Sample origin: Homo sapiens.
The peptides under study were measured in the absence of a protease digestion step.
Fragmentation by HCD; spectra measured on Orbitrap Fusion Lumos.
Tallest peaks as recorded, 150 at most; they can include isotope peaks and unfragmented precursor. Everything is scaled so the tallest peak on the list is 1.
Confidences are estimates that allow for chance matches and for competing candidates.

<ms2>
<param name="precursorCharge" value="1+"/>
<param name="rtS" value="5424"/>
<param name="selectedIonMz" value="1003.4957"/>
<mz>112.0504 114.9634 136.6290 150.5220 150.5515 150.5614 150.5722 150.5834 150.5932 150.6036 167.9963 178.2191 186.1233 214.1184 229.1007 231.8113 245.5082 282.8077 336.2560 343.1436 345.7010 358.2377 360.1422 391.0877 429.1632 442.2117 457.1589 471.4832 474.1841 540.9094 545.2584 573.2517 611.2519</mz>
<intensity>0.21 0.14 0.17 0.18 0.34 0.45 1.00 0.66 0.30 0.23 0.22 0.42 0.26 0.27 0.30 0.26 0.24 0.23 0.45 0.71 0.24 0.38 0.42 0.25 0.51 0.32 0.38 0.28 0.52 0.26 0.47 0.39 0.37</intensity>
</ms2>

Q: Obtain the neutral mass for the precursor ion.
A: In daltons, 1002.488, from (m/z − 1.00728) × 1.

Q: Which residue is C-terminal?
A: Leucine or isoleucine, L/I.

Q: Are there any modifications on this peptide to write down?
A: No, there is none to report.

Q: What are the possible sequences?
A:
1. MPMNVADLI | 95%

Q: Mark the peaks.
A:
b4	474.1841
a5	545.2584
b3	360.1422
b5	573.2517
b4-NH3	457.1589
b2	229.1007

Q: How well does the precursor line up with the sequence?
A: A theoretical m/z of 1003.4951 puts the error at +0.6 ppm.